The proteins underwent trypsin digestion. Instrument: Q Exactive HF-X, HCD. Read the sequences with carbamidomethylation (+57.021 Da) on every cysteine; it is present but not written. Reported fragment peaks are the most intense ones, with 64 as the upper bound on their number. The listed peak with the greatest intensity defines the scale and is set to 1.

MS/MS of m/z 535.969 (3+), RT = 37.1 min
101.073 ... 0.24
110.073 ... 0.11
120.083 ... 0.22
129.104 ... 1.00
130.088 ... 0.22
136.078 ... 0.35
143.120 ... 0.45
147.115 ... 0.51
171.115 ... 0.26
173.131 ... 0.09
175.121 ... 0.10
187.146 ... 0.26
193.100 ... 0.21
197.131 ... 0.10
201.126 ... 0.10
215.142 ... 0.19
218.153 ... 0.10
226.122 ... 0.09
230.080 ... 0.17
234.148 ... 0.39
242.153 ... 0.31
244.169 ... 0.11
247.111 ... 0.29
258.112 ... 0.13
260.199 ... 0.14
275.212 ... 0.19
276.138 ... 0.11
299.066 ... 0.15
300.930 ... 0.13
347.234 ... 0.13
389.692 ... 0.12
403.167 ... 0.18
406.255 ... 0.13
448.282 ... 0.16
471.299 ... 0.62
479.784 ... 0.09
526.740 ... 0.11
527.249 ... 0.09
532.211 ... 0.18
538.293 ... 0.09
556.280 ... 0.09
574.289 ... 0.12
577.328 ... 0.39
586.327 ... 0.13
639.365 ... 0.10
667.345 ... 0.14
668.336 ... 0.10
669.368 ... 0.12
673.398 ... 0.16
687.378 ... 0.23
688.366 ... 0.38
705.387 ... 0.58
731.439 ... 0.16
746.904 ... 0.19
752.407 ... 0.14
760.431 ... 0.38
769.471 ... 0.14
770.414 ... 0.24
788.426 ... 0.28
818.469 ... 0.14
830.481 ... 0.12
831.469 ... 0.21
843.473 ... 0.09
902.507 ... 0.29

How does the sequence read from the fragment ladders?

Neutral mass 1604.885 Da (precursor m/z 535.969, 3+).

y series (read from the C-terminus; start 19.018, water plus a proton):
y1 147.115: +128.097 = K
y2 234.148: +87.033 = S
y3 347.234: +113.086 = L/I
y4 448.282: +101.048 = T
y5 577.328: +129.046 = E
y6 705.387: +128.059 = Q
y7 818.469: +113.082 = L/I
End of the y ladder to MH+: 787.42 = an open gap

In the b series, reading runs from the N-terminus and begins at a proton (1.007):
b2 215.142: +214.135 = a gap that may be L/I + T (this step gives no order)
b 586.327: +371.185 = an open gap
b 687.378: +101.051 = T
b 788.426: +101.048 = T

These steps get as far as [214.135 Da][371.185 Da]TTLQETLSK, leaving the gaps open. L is written for L/I.

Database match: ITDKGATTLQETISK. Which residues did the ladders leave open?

Gap 214.135 -> IT (214.132)
Gap 371.185 -> DKGA (371.180)
Peptide mass: 1604.862 Da (calculated).

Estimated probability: 0.99
Annotated peaks: 101.073: Imm-Q, 129.104: y1-H2O, 130.088: y1-NH3, 147.115: y1, 187.146: a2, 197.131: b2-H2O, 215.142: b2, 234.148: y2, 347.234: y3, 448.282: y4, 577.328: y5, 586.327: b6, 669.368: b7-H2O, 687.378: b7, 688.366: y6-NH3, 705.387: y6, 746.904: y14^2, 770.414: b8-H2O, 788.426: b8, 818.469: y7
Apparently also in the isolation window: GIAASDGVAIAK/2 at m/z 536.81, with 171.115: b2, 218.153: y2, 242.153: b3, 673.398: y7, 760.431: y8, 831.469: y9, 902.507: y10